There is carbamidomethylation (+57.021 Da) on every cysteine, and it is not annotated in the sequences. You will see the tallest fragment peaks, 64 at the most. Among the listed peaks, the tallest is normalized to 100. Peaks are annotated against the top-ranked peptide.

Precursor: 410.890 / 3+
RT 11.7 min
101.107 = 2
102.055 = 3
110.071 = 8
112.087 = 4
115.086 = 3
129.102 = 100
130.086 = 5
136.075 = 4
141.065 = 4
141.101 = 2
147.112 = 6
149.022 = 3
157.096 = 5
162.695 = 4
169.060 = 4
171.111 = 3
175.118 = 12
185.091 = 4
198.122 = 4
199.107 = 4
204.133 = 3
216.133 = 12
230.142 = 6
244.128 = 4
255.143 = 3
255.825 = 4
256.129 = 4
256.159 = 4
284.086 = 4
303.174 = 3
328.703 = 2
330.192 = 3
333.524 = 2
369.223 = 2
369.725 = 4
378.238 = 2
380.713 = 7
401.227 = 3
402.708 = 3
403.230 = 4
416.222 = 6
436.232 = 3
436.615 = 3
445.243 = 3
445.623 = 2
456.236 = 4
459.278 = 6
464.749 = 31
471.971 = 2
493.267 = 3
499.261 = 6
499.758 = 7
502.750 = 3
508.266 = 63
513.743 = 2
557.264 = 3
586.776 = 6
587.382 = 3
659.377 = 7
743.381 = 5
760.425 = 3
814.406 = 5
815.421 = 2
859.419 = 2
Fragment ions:
y1 +R 175.118
y2 +Q 303.174
y3 +R 459.278
y3++ 230.142
y6++ +SVD 380.713
y7++ +A 416.222
y9++ +SP 508.266
b2 +SK 216.133
b9++ 464.749
y6-NH3 743.381
y7-NH3 814.406
y9-H2O++ 499.261
y9-NH3++ 499.758
b2-H2O 198.122
b2-NH3 199.107
b9-NH3++ 456.236
int. SP-CO 157.096
int. SP 185.091
int. SPA 256.129
K immonium 101.107
R-NH3 immonium 112.087
Interpretation: SKSPASVDRQR [99%]
Chemical formula: C49H87N19O18
Calculated monoisotopic mass: 1229.6476 Da
Bond coverage: 6 of 10
Taxon: Homo sapiens

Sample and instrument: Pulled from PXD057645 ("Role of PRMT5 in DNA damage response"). Organism of origin: Homo sapiens. The peptides come from proteins digested with trypsin. Fragmentation: HCD; instrument: Orbitrap Exploris 240.